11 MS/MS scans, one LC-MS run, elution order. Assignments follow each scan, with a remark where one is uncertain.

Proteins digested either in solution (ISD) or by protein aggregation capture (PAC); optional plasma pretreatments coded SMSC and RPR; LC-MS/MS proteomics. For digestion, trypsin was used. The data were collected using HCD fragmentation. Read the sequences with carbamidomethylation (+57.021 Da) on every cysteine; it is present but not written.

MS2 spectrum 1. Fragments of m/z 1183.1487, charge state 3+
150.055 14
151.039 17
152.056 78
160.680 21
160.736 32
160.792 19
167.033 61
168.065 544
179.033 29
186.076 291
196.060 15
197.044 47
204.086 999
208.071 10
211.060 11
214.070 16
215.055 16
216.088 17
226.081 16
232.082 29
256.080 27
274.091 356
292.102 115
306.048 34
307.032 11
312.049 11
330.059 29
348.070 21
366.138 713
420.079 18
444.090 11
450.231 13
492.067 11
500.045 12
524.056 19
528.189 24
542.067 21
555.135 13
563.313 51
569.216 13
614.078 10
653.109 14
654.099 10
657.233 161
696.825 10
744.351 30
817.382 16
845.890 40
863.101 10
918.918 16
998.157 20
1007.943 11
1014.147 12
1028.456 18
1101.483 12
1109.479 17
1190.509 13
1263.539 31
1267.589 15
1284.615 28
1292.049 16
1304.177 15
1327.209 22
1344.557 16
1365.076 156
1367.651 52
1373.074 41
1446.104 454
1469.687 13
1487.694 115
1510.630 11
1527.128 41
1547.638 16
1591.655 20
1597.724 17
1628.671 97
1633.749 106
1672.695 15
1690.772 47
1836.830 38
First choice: YKN(+2262.81)NSDISSTR - 90%
Labelled peaks: [(168.065, "HexNAc-2H2O"), (186.076, "HexNAc-H2O"), (204.086, "HexNAc"), (274.091, "NeuAc-H2O"), (292.102, "NeuAc"), (366.138, "HexHexNAc"), (450.231, "y4"), (528.189, "Hex2HexNAc"), (563.313, "y5"), (657.233, "HexHexNAcNeuAc"), (744.351, "Y1++"), (817.382, "b7-H2O"), (845.890, "Y2++"), (918.918, "Y2+Fuc++"), (1007.943, "Y4++"), (1284.615, "Y0"), (1487.694, "Y1"), (1633.749, "Y1+Fuc"), (1690.772, "Y2"), (1836.830, "Y2+Fuc")]

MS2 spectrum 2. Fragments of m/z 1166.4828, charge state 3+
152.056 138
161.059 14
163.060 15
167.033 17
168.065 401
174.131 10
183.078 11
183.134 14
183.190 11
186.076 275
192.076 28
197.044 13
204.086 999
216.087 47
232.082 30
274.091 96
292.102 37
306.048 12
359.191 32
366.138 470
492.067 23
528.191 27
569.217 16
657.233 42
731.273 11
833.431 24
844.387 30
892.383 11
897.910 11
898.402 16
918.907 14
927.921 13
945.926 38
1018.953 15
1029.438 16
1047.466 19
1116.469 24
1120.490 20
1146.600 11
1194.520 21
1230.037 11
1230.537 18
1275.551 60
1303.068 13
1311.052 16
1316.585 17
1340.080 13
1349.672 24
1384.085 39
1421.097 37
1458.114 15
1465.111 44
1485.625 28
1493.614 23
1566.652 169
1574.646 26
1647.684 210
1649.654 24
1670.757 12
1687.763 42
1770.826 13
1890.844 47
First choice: NASVSISHNSCTAPDK, glycosylated (about 1810 Da of glycan, composition uncertain) - 90%
Labelled peaks: [(168.065, "HexNAc-2H2O"), (186.076, "HexNAc-H2O"), (204.086, "HexNAc"), (359.191, "y3"), (366.138, "HexHexNAc"), (528.191, "Hex2HexNAc"), (844.387, "Y0++"), (892.383, "y8"), (945.926, "Y1++"), (1018.953, "Y1+Fuc++"), (1029.438, "y9"), (1047.466, "Y2++"), (1116.469, "y10"), (1120.490, "Y2+Fuc++"), (1316.585, "y12"), (1687.763, "Y0"), (1890.844, "Y1")]

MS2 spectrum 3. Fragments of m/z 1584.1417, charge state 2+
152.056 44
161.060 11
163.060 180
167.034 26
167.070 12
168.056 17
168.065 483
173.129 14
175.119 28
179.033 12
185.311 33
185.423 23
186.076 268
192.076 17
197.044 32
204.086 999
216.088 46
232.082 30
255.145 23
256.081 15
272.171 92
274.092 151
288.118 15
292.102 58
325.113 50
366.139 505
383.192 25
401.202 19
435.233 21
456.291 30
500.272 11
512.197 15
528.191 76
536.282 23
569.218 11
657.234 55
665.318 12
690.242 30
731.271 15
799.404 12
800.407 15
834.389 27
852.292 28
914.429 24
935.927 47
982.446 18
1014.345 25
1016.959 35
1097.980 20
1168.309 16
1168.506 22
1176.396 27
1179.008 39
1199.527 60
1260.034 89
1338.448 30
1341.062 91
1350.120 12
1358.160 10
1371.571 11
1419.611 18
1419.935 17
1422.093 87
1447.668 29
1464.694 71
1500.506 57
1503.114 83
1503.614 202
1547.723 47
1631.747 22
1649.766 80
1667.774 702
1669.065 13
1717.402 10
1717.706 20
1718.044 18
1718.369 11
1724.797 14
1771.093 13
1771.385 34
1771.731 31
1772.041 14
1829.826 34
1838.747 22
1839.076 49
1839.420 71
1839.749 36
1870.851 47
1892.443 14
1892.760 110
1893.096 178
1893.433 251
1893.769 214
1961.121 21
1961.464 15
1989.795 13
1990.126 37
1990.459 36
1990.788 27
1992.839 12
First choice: EASIVGENETYPR carrying about 1703 Da of N-glycan of unsettled composition - 90%
Labelled peaks: [(168.065, "HexNAc-2H2O"), (175.119, "y1"), (186.076, "HexNAc-H2O"), (204.086, "HexNAc"), (255.145, "y2-NH3"), (272.171, "y2"), (288.118, "b3"), (366.139, "HexHexNAc"), (383.192, "b4-H2O"), (401.202, "b4"), (435.233, "y3"), (500.272, "b5"), (528.191, "Hex2HexNAc"), (536.282, "y4"), (665.318, "y5"), (834.389, "Y1++"), (935.927, "Y2++"), (1016.959, "Y3++"), (1097.980, "Y4++"), (1179.008, "Y5++"), (1464.694, "Y0"), (1667.774, "Y1"), (1870.851, "Y2")]

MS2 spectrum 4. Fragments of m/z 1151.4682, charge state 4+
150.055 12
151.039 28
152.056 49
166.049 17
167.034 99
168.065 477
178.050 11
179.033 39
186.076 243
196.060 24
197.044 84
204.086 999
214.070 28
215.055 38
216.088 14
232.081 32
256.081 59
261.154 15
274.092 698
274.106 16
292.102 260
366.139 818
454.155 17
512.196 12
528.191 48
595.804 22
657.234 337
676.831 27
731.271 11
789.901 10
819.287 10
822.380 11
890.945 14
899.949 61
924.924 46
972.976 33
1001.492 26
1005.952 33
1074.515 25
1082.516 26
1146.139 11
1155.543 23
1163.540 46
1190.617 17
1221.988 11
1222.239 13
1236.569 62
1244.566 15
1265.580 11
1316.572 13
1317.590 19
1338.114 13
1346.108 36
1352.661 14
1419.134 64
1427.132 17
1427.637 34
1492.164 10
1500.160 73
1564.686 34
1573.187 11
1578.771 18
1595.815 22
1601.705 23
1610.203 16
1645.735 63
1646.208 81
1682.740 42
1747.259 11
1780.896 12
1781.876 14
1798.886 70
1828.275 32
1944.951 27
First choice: no reliable match

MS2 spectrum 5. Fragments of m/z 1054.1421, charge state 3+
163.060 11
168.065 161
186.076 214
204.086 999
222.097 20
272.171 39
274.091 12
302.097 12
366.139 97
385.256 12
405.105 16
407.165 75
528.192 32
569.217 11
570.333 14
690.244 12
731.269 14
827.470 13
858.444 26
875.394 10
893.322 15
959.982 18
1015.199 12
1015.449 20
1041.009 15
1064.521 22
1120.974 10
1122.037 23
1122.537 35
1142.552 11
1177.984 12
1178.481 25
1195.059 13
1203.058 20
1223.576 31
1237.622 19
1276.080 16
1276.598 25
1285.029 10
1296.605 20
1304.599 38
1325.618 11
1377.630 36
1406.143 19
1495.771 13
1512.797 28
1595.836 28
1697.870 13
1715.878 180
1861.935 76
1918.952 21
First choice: ITDIEN(+1647.61)GSLANIPR - 90%
Labelled peaks: [(168.065, "HexNAc-2H2O"), (186.076, "HexNAc-H2O"), (204.086, "HexNAc"), (272.171, "y2"), (366.139, "HexHexNAc"), (385.256, "y3"), (528.192, "Hex2HexNAc"), (570.333, "y5"), (827.470, "y8"), (858.444, "Y1++"), (959.982, "Y2++"), (1041.009, "Y3++"), (1122.037, "Y4++"), (1122.537, "Y4++ M+1"), (1203.058, "Y5++"), (1512.797, "Y0"), (1715.878, "Y1"), (1861.935, "Y1+Fuc"), (1918.952, "Y2")]

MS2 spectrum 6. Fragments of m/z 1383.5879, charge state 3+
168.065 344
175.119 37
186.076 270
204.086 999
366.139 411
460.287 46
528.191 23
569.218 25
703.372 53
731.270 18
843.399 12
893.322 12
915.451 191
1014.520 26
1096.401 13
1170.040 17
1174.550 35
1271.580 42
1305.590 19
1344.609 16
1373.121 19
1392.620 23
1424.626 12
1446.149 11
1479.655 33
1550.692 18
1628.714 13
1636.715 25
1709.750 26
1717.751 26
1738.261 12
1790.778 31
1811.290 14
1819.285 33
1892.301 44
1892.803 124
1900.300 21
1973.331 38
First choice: GLTFQQN(+1809.67)ASSMCVPDQDTAIR - 90%
Labelled peaks: [(168.065, "HexNAc-2H2O"), (175.119, "y1"), (186.076, "HexNAc-H2O"), (204.086, "HexNAc"), (366.139, "HexHexNAc"), (460.287, "y4"), (528.191, "Hex2HexNAc"), (703.372, "y6"), (843.399, "b8-NH3"), (915.451, "y8"), (1014.520, "y9"), (1170.040, "Y0++"), (1174.550, "y10"), (1271.580, "Y1++"), (1305.590, "y11"), (1344.609, "Y1+Fuc++"), (1373.121, "Y2++"), (1392.620, "y12"), (1424.626, "b13"), (1446.149, "Y2+Fuc++"), (1479.655, "y13"), (1550.692, "y14"), (1636.715, "b15")]

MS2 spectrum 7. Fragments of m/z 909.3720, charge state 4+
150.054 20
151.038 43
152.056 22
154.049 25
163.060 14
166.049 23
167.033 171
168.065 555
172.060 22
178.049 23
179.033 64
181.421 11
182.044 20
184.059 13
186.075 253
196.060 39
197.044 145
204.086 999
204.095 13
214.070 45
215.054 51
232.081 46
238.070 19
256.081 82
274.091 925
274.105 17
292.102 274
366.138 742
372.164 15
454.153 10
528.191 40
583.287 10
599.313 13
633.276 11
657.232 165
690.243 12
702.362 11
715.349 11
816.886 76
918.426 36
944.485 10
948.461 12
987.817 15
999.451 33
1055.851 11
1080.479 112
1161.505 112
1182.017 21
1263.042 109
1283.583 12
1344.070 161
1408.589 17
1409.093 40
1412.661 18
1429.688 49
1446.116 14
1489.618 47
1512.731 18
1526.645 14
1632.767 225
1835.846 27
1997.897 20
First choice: SFHN(+2204.77)FTLCYIK - 90%
Labelled peaks: [(168.065, "HexNAc-2H2O"), (186.075, "HexNAc-H2O"), (204.086, "HexNAc"), (274.091, "NeuAc-H2O"), (292.102, "NeuAc"), (366.138, "HexHexNAc"), (372.164, "b3"), (528.191, "Hex2HexNAc"), (583.287, "y4"), (633.276, "b5"), (657.232, "HexHexNAcNeuAc"), (715.349, "Y0++"), (816.886, "Y1++"), (918.426, "Y2++"), (944.485, "y7"), (999.451, "Y3++"), (1080.479, "Y4++"), (1161.505, "Y5++"), (1283.583, "b10"), (1429.688, "Y0"), (1632.767, "Y1"), (1835.846, "Y2"), (1997.897, "Y3")]

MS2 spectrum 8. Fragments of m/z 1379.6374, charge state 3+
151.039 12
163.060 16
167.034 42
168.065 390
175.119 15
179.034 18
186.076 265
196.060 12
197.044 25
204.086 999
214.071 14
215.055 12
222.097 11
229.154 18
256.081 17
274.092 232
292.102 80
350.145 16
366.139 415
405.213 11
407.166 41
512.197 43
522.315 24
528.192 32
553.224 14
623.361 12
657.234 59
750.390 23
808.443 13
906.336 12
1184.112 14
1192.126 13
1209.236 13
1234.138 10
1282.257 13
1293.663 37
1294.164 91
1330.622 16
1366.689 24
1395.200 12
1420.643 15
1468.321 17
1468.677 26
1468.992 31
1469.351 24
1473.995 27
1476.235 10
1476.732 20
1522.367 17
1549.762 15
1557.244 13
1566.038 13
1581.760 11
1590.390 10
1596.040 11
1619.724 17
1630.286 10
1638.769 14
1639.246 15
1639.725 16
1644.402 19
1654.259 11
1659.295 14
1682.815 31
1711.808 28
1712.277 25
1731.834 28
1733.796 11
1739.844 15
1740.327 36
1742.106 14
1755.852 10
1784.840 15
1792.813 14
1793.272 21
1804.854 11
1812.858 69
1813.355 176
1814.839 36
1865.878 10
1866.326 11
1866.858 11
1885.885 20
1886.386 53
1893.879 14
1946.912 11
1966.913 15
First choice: none found

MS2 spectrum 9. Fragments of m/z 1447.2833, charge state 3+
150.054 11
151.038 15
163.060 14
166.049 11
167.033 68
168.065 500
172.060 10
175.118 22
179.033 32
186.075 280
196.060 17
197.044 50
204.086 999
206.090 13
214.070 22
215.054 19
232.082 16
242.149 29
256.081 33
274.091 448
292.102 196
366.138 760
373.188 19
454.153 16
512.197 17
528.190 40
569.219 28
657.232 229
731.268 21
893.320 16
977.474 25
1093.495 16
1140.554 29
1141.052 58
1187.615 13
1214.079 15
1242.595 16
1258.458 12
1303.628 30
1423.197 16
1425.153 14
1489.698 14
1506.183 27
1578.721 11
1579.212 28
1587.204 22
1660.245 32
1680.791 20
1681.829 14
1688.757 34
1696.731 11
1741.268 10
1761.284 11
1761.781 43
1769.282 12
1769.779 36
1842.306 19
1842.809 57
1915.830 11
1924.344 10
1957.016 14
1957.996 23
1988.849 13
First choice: no confident match

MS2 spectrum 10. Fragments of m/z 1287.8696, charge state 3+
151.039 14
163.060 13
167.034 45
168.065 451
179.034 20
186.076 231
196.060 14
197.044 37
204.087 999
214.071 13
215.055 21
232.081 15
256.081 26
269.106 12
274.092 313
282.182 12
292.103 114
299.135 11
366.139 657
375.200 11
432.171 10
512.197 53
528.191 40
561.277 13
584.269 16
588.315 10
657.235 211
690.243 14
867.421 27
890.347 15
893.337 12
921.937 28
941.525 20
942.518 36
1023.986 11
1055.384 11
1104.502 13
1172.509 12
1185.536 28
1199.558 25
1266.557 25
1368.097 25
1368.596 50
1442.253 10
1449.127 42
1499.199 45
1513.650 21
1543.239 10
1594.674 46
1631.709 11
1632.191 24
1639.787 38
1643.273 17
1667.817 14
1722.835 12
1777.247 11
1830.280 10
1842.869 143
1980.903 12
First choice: none found

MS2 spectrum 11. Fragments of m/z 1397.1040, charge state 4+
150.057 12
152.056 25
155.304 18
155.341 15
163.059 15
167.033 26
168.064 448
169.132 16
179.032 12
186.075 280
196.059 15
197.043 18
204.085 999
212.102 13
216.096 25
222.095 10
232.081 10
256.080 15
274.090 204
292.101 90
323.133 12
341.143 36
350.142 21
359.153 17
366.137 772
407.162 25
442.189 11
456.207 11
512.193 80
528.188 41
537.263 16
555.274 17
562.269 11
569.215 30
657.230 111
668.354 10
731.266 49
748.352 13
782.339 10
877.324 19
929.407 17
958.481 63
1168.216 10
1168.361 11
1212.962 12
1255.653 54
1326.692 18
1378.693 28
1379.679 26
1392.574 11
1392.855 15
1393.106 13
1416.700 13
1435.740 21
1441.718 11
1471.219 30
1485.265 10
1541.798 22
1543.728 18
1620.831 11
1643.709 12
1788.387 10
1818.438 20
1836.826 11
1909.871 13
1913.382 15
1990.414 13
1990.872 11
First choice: no reliable match